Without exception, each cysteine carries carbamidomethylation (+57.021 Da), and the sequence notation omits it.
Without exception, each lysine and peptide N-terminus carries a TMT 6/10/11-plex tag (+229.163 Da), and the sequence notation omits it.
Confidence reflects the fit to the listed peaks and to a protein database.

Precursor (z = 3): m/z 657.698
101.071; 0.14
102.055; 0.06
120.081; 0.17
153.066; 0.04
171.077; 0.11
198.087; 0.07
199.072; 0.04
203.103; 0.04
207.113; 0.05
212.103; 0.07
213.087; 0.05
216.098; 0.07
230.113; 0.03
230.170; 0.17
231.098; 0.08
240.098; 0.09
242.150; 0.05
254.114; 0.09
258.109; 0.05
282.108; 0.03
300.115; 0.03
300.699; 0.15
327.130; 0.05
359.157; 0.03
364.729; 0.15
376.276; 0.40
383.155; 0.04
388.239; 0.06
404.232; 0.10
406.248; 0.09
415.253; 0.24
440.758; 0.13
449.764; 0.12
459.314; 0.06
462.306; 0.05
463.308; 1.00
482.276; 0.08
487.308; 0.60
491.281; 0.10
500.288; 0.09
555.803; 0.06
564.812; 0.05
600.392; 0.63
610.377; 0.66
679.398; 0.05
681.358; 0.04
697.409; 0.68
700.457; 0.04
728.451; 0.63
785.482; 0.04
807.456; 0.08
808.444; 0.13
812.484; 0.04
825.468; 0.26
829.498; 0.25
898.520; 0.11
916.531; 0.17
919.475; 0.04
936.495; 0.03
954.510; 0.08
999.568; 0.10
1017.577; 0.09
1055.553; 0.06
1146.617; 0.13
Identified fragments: 376.28 -> y1+ +K; 463.31 -> y2+ +S; 610.38 -> y3+ +F; 697.41 -> y4+ +S; 825.47 -> y5+ +Q; 954.51 -> y6+ +E; 1055.55 -> y7+ +T; 388.24 -> b2+ +TG; 487.31 -> b3+ +V; 600.39 -> b4+ +I; 728.45 -> b5+ +Q; 829.50 -> b6+ +T; 916.53 -> b7+ +S; 1017.58 -> b8+ +T; 1146.62 -> b9+ +E; 679.40 -> y4-H2O+; 807.46 -> y5-H2O+; 808.44 -> y5-NH3+; 404.23 -> y5-H2O++; 936.50 -> y6-H2O+; 898.52 -> b7-H2O+; 999.57 -> b8-H2O+; 459.31 -> a3+; 700.46 -> a5+; 198.09 -> int QS-H2O; 203.10 -> int TE-CO; 212.10 -> int QT-H2O; 213.09 -> int TE-H2O; 216.10 -> int QS; 230.11 -> int QT; 231.10 -> int TE; 240.10 -> int EQ-H2O; 242.15 -> int IQ; 258.11 -> int EQ; 359.16 -> int TEQ; 101.07 -> immonium Q; 102.06 -> immonium E; 120.08 -> immonium F; 230.17 -> whole tag
First choice: TGVIQTSTEQSFSK, probability 99%
Modified residues: only the fixed ones | Explained intensity: 80% | Cleavages seen: 12 of 13 | Protein's organism: Mus musculus | Neutral mass: 1970.072 Da

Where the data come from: The material is from Mus musculus. Recorded for this sample: material: brain; tmt mix: wobbler and wild type; fraction: 12. Proteins were digested with trypsin. The mass spectrometer used for acquisition was Q Exactive.